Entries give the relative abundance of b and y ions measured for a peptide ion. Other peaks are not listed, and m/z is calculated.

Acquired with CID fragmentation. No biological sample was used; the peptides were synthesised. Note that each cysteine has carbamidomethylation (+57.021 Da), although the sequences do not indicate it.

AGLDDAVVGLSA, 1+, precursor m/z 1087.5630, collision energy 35
357.177	3	b_4
446.261	2	y_5
472.204	3	b_5
543.241	3	b_6
545.329	2	y_6
616.366	1	y_7
642.309	23	b_7
741.378	41	b_8
798.399	28	b_9
911.483	100	b_10
998.515	52	b_11

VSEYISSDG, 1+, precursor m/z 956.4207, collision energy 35
316.150	3	b_3
365.130	3	y_4
478.214	15	y_5
479.214	19	b_4
592.298	75	b_5
641.278	20	y_6
679.330	17	b_6
766.362	11	b_7
770.320	7	y_7
857.352	2	y_8
881.389	100	b_8

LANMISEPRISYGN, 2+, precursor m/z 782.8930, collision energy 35
299.171	5	b_3
430.212	9	b_4
440.178	3	y_4
543.296	23	b_5
553.262	5	y_5
606.824	4	b_11^2
630.328	9	b_6
633.811	1	y_11^2
688.356	19	b_12^2
690.832	12	y_12^2
709.363	3	y_6
716.866	36	b_13^2
726.351	14	y_13^2
759.371	22	b_7
806.416	100	y_7
935.458	26	y_8
1012.524	3	b_9
1022.490	93	y_9
1125.609	12	b_10
1135.574	26	y_10
1212.641	14	b_11
1266.615	3	y_11
1375.704	3	b_12

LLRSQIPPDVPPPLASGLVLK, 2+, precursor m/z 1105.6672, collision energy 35
359.265	1	y_3
470.309	2	b_4
472.349	3	y_4
529.371	3	y_5
598.367	7	b_5
616.403	4	y_6
653.392	7	y_13^2
657.382	2	b_12^2
687.440	2	y_7
711.451	21	b_6
750.445	2	y_15^2
762.451	1	b_14^2
797.969	6	b_15^2
800.524	3	y_8
806.987	3	y_16^2
808.504	3	b_7
841.485	2	b_16^2
869.996	7	b_17^2
871.017	2	y_17^2
897.577	9	y_9
905.557	2	b_8
914.533	3	y_18^2
926.538	14	b_18^2
976.072	23	b_19^2
992.583	9	y_19^2
994.630	10	y_10
1020.584	100	b_9
1032.614	27	b_20^2
1049.125	9	y_20^2
1091.682	44	y_11
1119.652	38	b_10
1190.751	49	y_12
1216.705	8	b_11
1305.778	4	y_13
1402.830	3	y_14
1499.883	32	y_15
1523.894	7	b_14
1594.932	7	b_15
1612.967	3	y_16
1681.964	3	b_16
1738.985	2	b_17
1852.069	7	b_18
1951.137	4	b_19
1984.159	2	y_19

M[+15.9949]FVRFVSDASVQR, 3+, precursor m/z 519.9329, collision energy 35
175.119	8	y_1
201.627	2	y_3^2
245.143	2	y_4^2
275.644	2	b_4^2
280.661	2	y_5^2
295.111	11	b_2
303.178	19	y_2
338.175	6	y_6^2
349.178	26	b_5^2
381.691	19	y_7^2
394.180	7	b_3
398.712	59	b_6^2
402.246	30	y_3
431.225	3	y_8^2
442.228	35	b_7^2
489.278	75	y_4
499.742	61	b_8^2
504.759	11	y_9^2
535.260	34	b_9^2
550.281	7	b_4
560.315	33	y_5
578.776	12	b_10^2
582.810	20	y_10^2
628.311	5	b_11^2
632.344	27	y_11^2
675.342	30	y_6
692.340	3	b_12^2
697.349	28	b_5
705.878	14	y_12^2
762.374	100	y_7
796.417	25	b_6
861.442	2	y_8
883.449	6	b_7
998.476	3	b_8

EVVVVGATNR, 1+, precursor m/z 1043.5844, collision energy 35
328.187	11	b_3
390.210	4	y_3
427.255	24	b_4
461.247	6	y_4
518.268	17	y_5
526.324	4	b_5
583.345	15	b_6
617.337	10	y_6
654.382	8	b_7
716.405	12	y_7
755.430	4	b_8
815.473	9	y_8
869.473	1	b_9
914.542	100	y_9

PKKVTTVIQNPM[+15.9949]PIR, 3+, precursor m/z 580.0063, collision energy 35
175.119	4	y_1
226.155	4	b_2
288.203	1	y_2
315.176	35	y_5^2
354.250	2	b_3
372.197	8	y_6^2
377.745	8	b_7^2
385.256	20	y_3
434.287	29	b_8^2
436.226	7	y_7^2
453.318	4	b_4
492.768	9	y_8^2
498.316	59	b_9^2
532.291	7	y_4
542.303	6	y_9^2
554.366	8	b_5
555.338	100	b_10^2
603.864	3	b_11^2
629.344	80	y_5
643.350	3	y_11^2
655.414	5	b_6
677.382	15	b_12^2
692.884	2	y_12^2
725.908	4	b_13^2
743.387	40	y_6
754.482	16	b_7
756.932	7	y_13^2
782.450	27	b_14^2
820.979	2	y_14^2
867.566	12	b_8
871.445	19	y_7
984.530	5	y_8
995.625	6	b_9
1109.668	8	b_10

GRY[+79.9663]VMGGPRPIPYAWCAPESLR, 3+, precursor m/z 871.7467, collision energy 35
278.618	2	b_4^2
288.203	4	y_2
301.169	4	y_5^2
336.687	2	y_6^2
344.138	2	b_5^2
372.649	2	b_6^2
375.235	41	y_3
401.159	2	b_7^2
416.703	2	y_7^2
457.160	11	b_3
504.278	6	y_4
509.742	6	y_8^2
527.736	100	b_9^2
545.261	5	y_9^2
556.228	12	b_4
576.263	5	b_10^2
601.330	51	y_5
626.793	3	y_10^2
632.805	55	b_11^2
672.367	50	y_6
675.319	24	y_11^2
681.331	8	b_12^2
687.268	19	b_5
731.861	6	y_12^2
744.290	31	b_6
762.863	23	b_13^2
780.387	9	y_13^2
798.381	52	b_14^2
801.311	45	b_7
832.398	65	y_7
858.438	10	y_14^2
891.421	31	b_15^2
898.364	10	b_8
906.964	51	y_15^2
935.475	14	y_16^2
963.986	41	y_17^2
971.436	25	b_16^2
1006.955	61	b_17^2
1018.477	50	y_8
1029.506	40	y_18^2
1054.465	27	b_9
1055.481	52	b_18^2
1079.040	26	y_19^2
1089.515	47	y_9
1120.002	54	b_19^2
1151.518	8	b_10
1163.518	6	b_20^2
1200.555	26	y_20^2
1220.061	9	b_21^2
1252.578	12	y_10
1264.602	12	b_11
1349.631	79	y_11
1462.715	2	y_12
1559.767	41	y_13
1595.755	2	b_14

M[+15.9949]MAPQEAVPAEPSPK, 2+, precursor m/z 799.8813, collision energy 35
279.083	5	b_2
350.120	8	b_3
428.250	10	y_4
557.293	3	y_5
575.232	2	b_5
625.325	18	y_12^2
628.330	3	y_6
660.843	13	y_13^2
704.274	6	b_6
725.383	100	y_7
775.311	9	b_7
824.451	15	y_8
874.380	60	b_8
895.488	12	y_9
1024.531	6	y_10
1042.470	3	b_10
1152.589	2	y_11
1171.512	15	b_11
1249.642	33	y_12
1320.679	11	y_13
1355.597	2	b_13

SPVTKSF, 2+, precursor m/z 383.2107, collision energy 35
166.086	6	y_1
185.092	33	b_2
253.118	7	y_2
284.160	21	b_3
291.168	25	y_5^2
339.695	100	y_6^2
482.261	54	y_4
513.303	7	b_5
581.329	81	y_5
600.335	8	b_6
678.382	3	y_6